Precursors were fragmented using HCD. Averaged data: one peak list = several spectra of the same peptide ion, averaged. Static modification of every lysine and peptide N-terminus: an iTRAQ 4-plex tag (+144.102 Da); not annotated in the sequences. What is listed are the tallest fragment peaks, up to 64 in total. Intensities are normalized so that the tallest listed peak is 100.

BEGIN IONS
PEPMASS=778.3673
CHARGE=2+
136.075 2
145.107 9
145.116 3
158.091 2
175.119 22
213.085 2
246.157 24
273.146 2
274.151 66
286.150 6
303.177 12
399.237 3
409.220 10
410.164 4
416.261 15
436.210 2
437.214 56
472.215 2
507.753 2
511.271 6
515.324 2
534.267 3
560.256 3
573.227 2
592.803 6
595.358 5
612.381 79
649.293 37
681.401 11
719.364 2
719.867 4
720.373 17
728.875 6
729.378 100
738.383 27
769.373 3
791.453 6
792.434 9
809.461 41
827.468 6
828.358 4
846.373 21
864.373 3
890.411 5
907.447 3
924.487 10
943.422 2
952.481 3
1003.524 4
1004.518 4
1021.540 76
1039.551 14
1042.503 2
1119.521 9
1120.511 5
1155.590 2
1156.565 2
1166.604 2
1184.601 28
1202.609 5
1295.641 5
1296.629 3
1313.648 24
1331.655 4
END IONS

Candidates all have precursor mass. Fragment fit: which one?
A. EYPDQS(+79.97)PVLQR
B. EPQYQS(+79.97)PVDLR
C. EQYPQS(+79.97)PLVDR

A, namely EYPDQS(+79.97)PVLQR. Ion matches (b and y): 10 for A, 2 for B and 2 for C.

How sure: 0.99
Peak assignments: {"729.38": "parent-H3PO4++", "612.38": "y5", "1021.54": "y9-H3PO4", "274.15": "b1", "437.21": "b2", "809.46": "y7-H3PO4", "649.29": "b4", "1184.60": "y10-H3PO4", "246.16": "a1", "175.12": "y1", "846.37": "b6-H3PO4", "416.26": "y3", "303.18": "y2", "681.40": "y6-H3PO4", "409.22": "a2", "924.49": "y8-H3PO4", "145.11": "intact tag", "1119.52": "y9", "592.80": "y10-H3PO4++", "511.27": "y9-H3PO4++", "286.15": "y2-NH3", "1120.51": "y9 isotope", "595.36": "y5-NH3", "890.41": "y7-NH3", "534.27": "b3", "399.24": "y3-NH3", "1042.50": "b8-H3PO4", "515.32": "y4", "943.42": "b7-H3PO4", "136.08": "Imm-Y", "158.09": "y1-NH3", "213.09": "int(PD)"}